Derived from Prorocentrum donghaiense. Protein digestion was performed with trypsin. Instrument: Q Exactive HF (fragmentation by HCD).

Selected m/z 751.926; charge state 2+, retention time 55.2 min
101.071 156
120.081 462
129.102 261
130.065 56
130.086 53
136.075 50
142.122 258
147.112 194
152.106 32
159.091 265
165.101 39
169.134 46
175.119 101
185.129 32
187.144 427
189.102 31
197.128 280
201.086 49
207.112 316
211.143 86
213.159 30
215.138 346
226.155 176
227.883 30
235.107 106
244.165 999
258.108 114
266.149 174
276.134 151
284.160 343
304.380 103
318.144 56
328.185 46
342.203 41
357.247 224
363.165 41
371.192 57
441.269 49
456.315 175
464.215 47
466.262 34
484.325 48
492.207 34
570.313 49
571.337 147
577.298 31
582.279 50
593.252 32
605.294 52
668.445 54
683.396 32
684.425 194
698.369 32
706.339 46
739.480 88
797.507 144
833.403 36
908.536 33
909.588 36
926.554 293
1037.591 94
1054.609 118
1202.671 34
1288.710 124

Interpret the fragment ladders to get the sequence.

Neutral precursor mass: 1501.837 Da, from m/z 751.926 at charge 2+.

Reading from the C-terminal end, the y series starts at water plus a proton (19.018):
y1 147.112: +128.094 = K
y2 244.165: +97.053 = P
y3 357.247: +113.082 = L/I
y4 456.315: +99.068 = V
y5 571.337: +115.022 = D
y6 684.425: +113.088 = L/I
y7 797.507: +113.082 = L/I
y8 926.554: +129.047 = E
y9 1054.609: +128.055 = Q
y11 1288.710: +234.101 = possibly A + Y, or F + S, or H + P
MH+ - last y ion: 214.13 = possibly L/I + T

b ions in order from the N-terminus, measured from a proton (1.007):
b2 215.138: +214.131 = possibly L/I + T
b? 577.298: +362.160 = a gap of unknown composition
b? 706.339: +129.041 = E

Result: {214.131}{234.101}QELLDVLPK, incomplete where a mass is shown. Each L may be isoleucine.

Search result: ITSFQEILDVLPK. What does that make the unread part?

214.131 Da is IT, whose residues add up to 214.132.
234.101 Da is SF, whose residues add up to 234.100.
The whole peptide comes to 1501.839 Da, against 1501.837 measured.

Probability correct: 99%
Annotation:
* 244.17 = y2
* 120.08 = imm F
* 187.14 = a2
* 215.14 = b2
* 284.16 = b3-H2O
* 207.11 = SF-CO internal
* 926.55 = y8
* 197.13 = b2-H2O
* 129.10 = y1-H2O
* 357.25 = y3
* 684.43 = y6
* 147.11 = y1
* 226.16 = y2-H2O
* 456.32 = y4
* 101.07 = imm Q
* 276.13 = FQ internal
* 571.34 = y5
* 797.51 = y7
* 1288.71 = y11
* 1054.61 = y9
* 258.11 = QE internal
* 235.11 = SF internal
* 1037.59 = y9-NH3
* 211.14 = LP internal
* 371.19 = QEI internal
* 130.09 = y1-NH3
* 441.27 = ILDV internal
* 464.22 = TSFQ internal
* 328.19 = LDV internal
* 706.34 = b6
* 342.20 = ILD internal
* 363.17 = SFQ internal
* 492.21 = SFQE internal
* 908.54 = y8-H2O
* 577.30 = b5
* 213.16 = VL internal